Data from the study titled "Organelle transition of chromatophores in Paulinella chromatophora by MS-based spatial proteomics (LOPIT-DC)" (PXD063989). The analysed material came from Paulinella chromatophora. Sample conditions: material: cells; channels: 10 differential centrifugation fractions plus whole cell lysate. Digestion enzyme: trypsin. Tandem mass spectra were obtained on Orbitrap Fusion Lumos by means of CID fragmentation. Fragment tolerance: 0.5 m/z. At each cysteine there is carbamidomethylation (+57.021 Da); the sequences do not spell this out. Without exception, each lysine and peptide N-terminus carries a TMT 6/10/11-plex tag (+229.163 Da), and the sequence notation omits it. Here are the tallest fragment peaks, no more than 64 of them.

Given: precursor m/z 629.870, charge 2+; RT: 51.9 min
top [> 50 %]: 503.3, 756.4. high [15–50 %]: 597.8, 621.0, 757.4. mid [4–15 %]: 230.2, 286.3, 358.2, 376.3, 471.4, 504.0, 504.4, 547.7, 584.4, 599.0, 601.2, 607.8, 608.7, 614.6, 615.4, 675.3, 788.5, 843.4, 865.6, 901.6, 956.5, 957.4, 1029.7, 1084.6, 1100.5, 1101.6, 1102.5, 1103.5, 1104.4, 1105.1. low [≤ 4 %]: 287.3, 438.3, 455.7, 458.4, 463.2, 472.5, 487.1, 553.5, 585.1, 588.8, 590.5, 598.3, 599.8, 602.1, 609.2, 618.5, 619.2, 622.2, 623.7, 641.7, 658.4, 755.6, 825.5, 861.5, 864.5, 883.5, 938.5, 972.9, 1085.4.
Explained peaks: y4 (503.3); y6 +GD (675.3); y7 +L (788.5); y8 +L (901.6); b2 +GA (358.2); b3 +L (471.4); b4 +L (584.4); b6 +GD (756.4); b7 +S (843.4); b8 +I (956.5); b9 +Q (1084.6); y8-H2O (883.5); b7-H2O (825.5); b8-H2O (938.5); precursor-H2O++ (621.0); b3 iso1 (472.5); b6 iso1 (757.4); b8 iso1 (957.4); b9 iso1 (1085.4)
Likeliest peptide: GALLGDSIQR
Confidence: confident, 99%
Modifications: only the fixed ones
Elemental formula: C51[13C]4H96N15[15N]O17
Monoisotopic mass: 1257.7244 Da
Cleavages seen: 7 of 9
Source protein: ATP phosphoribosyltransferase (hisG, B1X5W0)
Location: 9-18
Order not fixed by the main ion series: G1-A2, G5-D6